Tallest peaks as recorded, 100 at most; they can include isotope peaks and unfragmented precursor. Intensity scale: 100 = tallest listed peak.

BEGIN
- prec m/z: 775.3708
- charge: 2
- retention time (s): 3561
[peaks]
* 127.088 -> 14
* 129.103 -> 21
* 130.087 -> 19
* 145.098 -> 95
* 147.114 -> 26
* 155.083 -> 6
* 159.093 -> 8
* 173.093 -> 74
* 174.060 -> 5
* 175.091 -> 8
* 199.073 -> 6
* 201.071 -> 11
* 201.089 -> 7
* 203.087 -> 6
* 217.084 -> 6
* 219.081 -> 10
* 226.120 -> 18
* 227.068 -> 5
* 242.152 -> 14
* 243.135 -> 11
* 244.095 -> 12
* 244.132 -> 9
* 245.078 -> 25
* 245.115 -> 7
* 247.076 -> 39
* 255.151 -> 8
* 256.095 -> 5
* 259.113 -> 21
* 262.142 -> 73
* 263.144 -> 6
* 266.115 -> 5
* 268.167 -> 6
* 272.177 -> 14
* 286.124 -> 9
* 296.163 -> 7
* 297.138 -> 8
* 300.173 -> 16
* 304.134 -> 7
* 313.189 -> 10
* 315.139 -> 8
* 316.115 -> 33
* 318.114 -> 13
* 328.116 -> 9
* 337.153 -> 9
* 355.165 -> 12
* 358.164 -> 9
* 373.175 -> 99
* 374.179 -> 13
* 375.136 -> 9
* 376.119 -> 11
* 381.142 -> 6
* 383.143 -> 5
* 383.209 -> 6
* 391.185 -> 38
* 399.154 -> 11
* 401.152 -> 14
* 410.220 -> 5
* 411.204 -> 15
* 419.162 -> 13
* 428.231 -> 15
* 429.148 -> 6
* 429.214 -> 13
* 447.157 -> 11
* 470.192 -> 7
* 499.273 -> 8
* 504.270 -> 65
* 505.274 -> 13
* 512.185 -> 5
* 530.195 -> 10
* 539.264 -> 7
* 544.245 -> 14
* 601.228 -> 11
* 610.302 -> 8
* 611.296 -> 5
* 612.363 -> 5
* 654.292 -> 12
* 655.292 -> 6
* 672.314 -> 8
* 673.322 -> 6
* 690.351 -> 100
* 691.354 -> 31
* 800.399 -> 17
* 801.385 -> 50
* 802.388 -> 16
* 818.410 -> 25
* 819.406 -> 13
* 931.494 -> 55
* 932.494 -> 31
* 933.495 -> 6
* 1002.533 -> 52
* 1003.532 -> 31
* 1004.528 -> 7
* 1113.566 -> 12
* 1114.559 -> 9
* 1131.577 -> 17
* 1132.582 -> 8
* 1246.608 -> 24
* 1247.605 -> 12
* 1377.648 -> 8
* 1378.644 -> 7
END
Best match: TAMDQ[Deamidated]ALQWLEDK, very high
Molecular formula: C67H104N16O24S; Error: +9.1 ppm; Intensity explained: 84%; Order not fixed by the main ion series: T1-A2
Identified fragments:
y1-H2O 129.103
y1-NH3 130.087
a2 145.098
y1 147.114
b2-H2O 155.083
imm W 159.093
b2 173.093
int. AM-CO 175.091
int. Q[Deamidated]A 201.089
int. AM 203.087
int. DQ[Deamidated]-CO 217.084
int. MD-CO 219.081
int. LQ 242.152
int. LE 243.135
y2-H2O 244.132
int. DQ[Deamidated] 245.078
y2-NH3 245.115
int. MD 247.076
y2 262.142
y2 iso1 263.144
int. WL-CO 272.177
b3-H2O 286.124
int. WL 300.173
b3 304.134
int. ALQ 313.189
int. DQ[Deamidated]A 316.115
int. AMD 318.114
int. LED 358.164
y3-H2O 373.175
y3-H2O iso1 374.179
int. MDQ[Deamidated] 376.119
y3 391.185
b4-H2O 401.152
int. WLE-H2O 411.204
b4 419.162
int. LQW 428.231
int. WLE 429.214
int. AMDQ[Deamidated] 447.157
int. ALQW 499.273
y4 504.270
y4 iso1 505.274
b5-H2O 530.195
int. WLED 544.245
b6-H2O 601.228
y5 690.351
y5 iso1 691.354
y6-H2O 800.399
y6-NH3 801.385
y6-NH3 iso1 802.388
y6 818.410
y6 iso1 819.406
y7 931.494
y7 iso1 932.494
y7 iso2 933.495
y8 1002.533
y8 iso1 1003.532
y8 iso2 1004.528
y9-H2O 1113.566
y9-H2O iso1 1114.559
y9 1131.577
y9 iso1 1132.582
y10 1246.608
y10 iso1 1247.605
y11 1377.648
y11 iso1 1378.644

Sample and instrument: The sample was obtained from Homo sapiens. Digestion was done with trypsin. How were the ions fragmented? By HCD.